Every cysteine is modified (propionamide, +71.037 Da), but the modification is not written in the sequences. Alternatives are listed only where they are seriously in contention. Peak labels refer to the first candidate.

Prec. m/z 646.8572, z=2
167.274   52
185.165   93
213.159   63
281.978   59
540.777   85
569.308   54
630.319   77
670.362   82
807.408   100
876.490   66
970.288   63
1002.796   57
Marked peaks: [(185.165, "a2"), (213.159, "b2"), (540.777, "y10^2"), (569.308, "y5"), (670.362, "y6"), (807.408, "y7")]
Possible identities: {"VLSSVHTHSAVR": "90%"}
PTMs: none
Calculated mass: 1291.6997 Da
Explained intensity: 56%
Bonds covered: 4 of 11
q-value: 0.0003
Species: Bos taurus

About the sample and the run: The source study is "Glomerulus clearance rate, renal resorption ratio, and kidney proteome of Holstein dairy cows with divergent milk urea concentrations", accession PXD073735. The sample derives from Bos taurus. Digest: trypsin. For these measurements the instrument was Q Exactive HF.